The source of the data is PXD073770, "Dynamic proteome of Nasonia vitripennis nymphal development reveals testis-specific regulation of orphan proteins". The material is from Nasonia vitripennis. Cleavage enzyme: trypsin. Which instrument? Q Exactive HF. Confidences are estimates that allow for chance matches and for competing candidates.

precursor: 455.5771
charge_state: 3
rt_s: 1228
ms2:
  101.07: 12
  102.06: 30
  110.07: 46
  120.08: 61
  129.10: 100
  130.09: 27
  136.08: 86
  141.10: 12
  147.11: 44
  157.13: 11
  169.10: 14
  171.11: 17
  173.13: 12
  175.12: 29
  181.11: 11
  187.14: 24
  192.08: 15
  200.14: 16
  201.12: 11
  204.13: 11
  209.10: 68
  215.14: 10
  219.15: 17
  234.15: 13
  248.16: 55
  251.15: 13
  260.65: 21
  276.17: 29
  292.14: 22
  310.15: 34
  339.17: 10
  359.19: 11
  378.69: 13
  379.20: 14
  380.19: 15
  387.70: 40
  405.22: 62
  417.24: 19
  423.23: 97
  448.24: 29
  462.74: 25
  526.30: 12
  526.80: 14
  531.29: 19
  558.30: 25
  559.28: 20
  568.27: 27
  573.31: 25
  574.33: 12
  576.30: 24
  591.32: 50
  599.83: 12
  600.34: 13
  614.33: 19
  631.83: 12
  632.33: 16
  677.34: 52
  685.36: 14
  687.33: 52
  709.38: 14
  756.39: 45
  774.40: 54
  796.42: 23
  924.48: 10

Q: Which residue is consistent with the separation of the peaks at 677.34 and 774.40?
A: The difference is 97.06, which corresponds to proline (P), residue mass 97.05.

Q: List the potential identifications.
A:
* AHTLPAPTQAETK | almost certain, 99%

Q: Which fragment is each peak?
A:
* 129.10 = y1-H2O
* 423.23 = b4
* 209.10 = b2
* 405.22 = b4-H2O
* 248.16 = y2
* 774.40 = y7
* 677.34 = y6
* 591.32 = b6
* 110.07 = imm(H)
* 756.39 = y7-H2O
* 147.11 = y1
* 387.70 = y7++
* 310.15 = b3
* 102.06 = imm(E)
* 448.24 = y4
* 130.09 = y1-NH3
* 573.31 = b6-H2O
* 462.74 = y9-H2O++
* 576.30 = y5
* 187.14 = TL-CO internal
* 292.14 = b3-H2O
* 260.65 = b5++
* 559.28 = b11++
* 169.10 = PA internal
* 378.69 = y7-H2O++
* 141.10 = PA-CO internal
* 101.07 = imm(Q)
* 181.11 = a2
* 359.19 = y3-H2O
* 215.14 = TL internal
* 924.48 = y9-H2O

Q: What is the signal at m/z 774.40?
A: The peak at m/z 774.40 is assigned to y7, which represents the last 7 residues (PTQAETK), charge 1+.

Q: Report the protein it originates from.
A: Spectrin beta chain (A0A7M7QIP2), residues 2372 to 2384; the same sequence is also encoded elsewhere (other genes: 7).

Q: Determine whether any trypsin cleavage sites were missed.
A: Count: 0.